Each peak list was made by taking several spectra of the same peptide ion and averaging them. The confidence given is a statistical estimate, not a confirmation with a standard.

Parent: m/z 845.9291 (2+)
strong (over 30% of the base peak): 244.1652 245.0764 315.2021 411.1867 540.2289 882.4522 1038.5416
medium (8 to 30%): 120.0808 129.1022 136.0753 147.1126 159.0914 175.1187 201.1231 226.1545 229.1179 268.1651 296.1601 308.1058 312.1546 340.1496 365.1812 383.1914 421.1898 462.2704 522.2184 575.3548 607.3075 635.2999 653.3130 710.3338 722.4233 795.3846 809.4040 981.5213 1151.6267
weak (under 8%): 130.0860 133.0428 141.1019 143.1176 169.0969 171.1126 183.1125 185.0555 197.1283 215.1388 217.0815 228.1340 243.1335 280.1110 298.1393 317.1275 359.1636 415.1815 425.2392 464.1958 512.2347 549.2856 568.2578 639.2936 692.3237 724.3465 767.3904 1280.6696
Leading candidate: Q(pyro)ALDELGVC(cam)FLFAPK
Conf.: almost certain
Calculated monoisotopic mass: 1689.8436 Da
Bonds covered: 12 of 14
Source protein: Bifunctional protein TrpGD (trpGD, P00904)
Location: 338-352
Species: Escherichia coli
Order not shown by the fragments: Q1-L3
Peak assignments:
147.1126  y1
244.1652  y2
315.2021  y3
462.2704  y4
575.3548  y5
722.4233  y6
882.4522  y7
981.5213  y8
1038.5416  y9
1151.6267  y10
1280.6696  y11
296.1601  b3
411.1867  b4
540.2289  b5
653.3130  b6
710.3338  b7
809.4040  b8
129.1022  y1-H2O
130.0860  y1-NH3
226.1545  y2-H2O
522.2184  b5-H2O
635.2999  b6-H2O
692.3237  b7-H2O
268.1651  a3
383.1914  a4
512.2347  a5
141.1019  internal AP-CO
143.1176  internal LG-CO
169.0969  internal AP
171.1126  internal LG
201.1231  internal LD-CO
215.1388  internal EL-CO
217.0815  internal DE-CO
229.1179  internal LD
243.1335  internal EL
245.0764  internal DE
280.1110  internal C(cam)F-CO
308.1058  internal C(cam)F
317.1275  internal GVC(cam)
415.1815  internal DELG
421.1898  internal C(cam)FL
464.1958  internal GVC(cam)F
568.2578  internal C(cam)FLF
120.0808  Imm-F
133.0428  Imm-C(cam)

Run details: The sample under study is from Escherichia coli. The fragmentation method was HCD.